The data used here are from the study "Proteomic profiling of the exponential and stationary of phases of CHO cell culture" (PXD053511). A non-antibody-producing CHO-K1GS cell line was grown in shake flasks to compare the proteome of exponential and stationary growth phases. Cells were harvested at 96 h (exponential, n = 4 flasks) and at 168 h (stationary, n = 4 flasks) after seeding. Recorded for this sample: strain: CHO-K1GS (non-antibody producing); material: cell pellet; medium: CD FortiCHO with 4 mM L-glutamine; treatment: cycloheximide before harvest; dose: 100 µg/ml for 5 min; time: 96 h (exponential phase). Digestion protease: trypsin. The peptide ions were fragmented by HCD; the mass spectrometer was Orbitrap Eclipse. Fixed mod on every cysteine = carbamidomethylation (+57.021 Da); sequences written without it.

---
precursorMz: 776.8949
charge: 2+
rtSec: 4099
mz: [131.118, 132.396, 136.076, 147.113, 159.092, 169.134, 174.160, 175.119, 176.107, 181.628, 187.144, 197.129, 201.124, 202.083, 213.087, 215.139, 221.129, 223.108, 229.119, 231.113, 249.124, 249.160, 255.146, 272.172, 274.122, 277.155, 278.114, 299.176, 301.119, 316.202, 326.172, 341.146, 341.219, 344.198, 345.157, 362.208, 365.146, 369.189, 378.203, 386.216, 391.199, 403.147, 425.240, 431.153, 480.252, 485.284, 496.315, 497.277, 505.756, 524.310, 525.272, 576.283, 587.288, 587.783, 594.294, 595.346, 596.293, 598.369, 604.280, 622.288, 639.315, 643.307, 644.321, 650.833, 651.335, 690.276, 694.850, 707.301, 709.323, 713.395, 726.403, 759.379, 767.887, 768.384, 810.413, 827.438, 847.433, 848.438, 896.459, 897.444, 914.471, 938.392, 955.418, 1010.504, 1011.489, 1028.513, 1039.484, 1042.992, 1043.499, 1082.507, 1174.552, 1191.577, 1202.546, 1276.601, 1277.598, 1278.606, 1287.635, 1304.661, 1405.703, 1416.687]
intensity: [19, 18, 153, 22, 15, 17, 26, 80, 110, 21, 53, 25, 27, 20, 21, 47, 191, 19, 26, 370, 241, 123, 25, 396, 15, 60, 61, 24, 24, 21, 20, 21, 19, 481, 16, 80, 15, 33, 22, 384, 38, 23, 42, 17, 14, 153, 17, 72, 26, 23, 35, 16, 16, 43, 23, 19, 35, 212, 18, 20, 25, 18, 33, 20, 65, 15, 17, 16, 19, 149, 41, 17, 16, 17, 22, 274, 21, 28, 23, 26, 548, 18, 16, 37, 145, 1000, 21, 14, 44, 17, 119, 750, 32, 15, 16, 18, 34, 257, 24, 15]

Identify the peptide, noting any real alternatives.
FTLYNSNDLVNPR
Confidence in the match: high, 99%

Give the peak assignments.
175.119 y1
272.172 y2
386.216 y3
485.284 y4
598.369 y5
713.395 y6
827.438 y7
914.471 y8
1028.513 y9
1191.577 y10
596.293 y10++
1304.661 y11
1405.703 y12
249.124 b2
362.208 b3
525.272 b4
639.315 b5
955.418 b8
255.146 y2-NH3
369.189 y3-NH3
810.413 y7-NH3
896.459 y8-H2O
897.444 y8-NH3
1010.504 y9-H2O
1011.489 y9-NH3
505.756 y9-H2O++
1174.552 y10-NH3
587.288 y10-H2O++
587.783 y10-NH3++
1287.635 y11-NH3
644.321 y11-NH3++
694.850 y12-NH3++
231.113 b2-H2O
344.198 b3-H2O
622.288 b5-NH3
709.323 b6-NH3
938.392 b8-NH3
221.129 a2
497.277 a4
767.887 prec-H2O++
768.384 prec-NH3++
187.144 internal-TL-CO
197.129 internal-TL-H2O
201.124 internal-DL-CO
202.083 internal-NS
215.139 internal-TL
229.119 internal-DL
249.160 internal-LY-CO
277.155 internal-LY
278.114 internal-YN
365.146 internal-YNS
378.203 internal-TLY
391.199 internal-LYN
431.153 internal-NSND
136.076 imm Y

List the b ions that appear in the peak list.
b2, b3, b4, b5 and b8.